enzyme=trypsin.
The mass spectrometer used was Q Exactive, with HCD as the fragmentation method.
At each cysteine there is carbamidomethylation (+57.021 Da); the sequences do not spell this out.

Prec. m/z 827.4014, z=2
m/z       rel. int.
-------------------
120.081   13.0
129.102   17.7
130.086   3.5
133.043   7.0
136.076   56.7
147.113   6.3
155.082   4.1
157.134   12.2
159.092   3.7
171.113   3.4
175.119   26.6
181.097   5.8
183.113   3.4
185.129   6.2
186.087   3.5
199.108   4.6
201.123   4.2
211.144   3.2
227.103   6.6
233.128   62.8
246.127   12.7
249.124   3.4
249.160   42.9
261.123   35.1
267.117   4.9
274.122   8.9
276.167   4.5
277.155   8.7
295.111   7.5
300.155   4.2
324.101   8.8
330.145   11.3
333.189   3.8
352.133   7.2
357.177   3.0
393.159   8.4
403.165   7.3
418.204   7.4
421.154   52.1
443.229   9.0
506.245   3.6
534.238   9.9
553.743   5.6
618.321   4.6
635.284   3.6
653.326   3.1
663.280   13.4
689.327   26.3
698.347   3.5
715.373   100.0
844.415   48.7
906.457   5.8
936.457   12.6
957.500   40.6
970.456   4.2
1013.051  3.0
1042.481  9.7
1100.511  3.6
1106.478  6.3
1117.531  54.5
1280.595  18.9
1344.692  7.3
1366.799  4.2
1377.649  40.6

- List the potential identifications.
  * YIPYCIEPSLGADR - high, 99%

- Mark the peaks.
  - y7, 715.37
- internal PY-CO, 233.13
- imm(Y), 136.08
- y10, 1117.53
- internal PYC, 421.15
- y8, 844.42
- a2, 249.16
- y12, 1377.65
- y9, 957.50
- internal PY, 261.12
- y1, 175.12
- y12^2, 689.33
- y11, 1280.60
- internal PYCIE, 663.28
- internal CI-CO, 246.13
- internal IPYC, 534.24
- internal CI, 274.12
- internal YC, 324.10
- b2, 277.16
- y4, 418.20
- internal CIE, 403.17
- imm(C(cam)), 133.04
- internal EP, 227.10
- y6, 618.32
- internal EP-CO, 199.11
- internal SL, 201.12
- y10-NH3, 1100.51
- y7-NH3, 698.35
- internal SL-H2O, 183.11
- internal LG, 171.11
- internal IP, 211.14
- internal LGAD, 357.18

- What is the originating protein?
  Glycine--tRNA ligase (glyQS, A3DF15, Acetivibrio thermocellus), residues 324 to 337.